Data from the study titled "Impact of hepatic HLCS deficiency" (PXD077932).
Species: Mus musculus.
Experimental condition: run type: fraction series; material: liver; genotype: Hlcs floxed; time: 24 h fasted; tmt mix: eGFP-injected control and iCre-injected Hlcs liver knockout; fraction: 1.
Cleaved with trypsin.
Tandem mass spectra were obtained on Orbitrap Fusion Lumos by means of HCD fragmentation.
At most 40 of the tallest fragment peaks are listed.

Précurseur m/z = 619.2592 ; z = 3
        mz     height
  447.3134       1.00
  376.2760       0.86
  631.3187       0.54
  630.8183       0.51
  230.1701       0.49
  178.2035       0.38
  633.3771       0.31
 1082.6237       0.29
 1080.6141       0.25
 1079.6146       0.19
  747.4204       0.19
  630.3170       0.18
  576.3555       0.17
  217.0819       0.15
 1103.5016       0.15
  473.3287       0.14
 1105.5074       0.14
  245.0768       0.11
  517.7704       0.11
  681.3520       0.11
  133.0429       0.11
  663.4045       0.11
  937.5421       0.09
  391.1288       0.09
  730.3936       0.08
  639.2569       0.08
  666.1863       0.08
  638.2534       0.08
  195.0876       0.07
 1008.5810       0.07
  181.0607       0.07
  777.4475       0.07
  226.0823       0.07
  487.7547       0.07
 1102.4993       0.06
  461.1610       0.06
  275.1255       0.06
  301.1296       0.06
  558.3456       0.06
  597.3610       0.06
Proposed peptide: DEC(cam)NM(ox)ENAENGEAK(tmt) (0.99)
Mods: carbamidomethylation on C3, oxidation on M5 and a TMT 6/10/11-plex tag on K14; Elemental formula: C68[13C]4H115N20[15N]O32S2; Theoretical neutral mass: 1854.7563 Da; Error: -0.3 ppm; Explained intensity: 48%; Neutral mass: 1854.756 Da
Peak labels: y1 376.2760; y2 447.3134; y3 576.3555; y4 633.3771; y5 747.4204; b2 245.0768; b5 666.1863; y3-H2O 558.3456; y5-NH3 730.3936; a2 217.0819; int. NM(ox)E 391.1288; immonium C(cam) 133.0429; cleaved tag 230.1701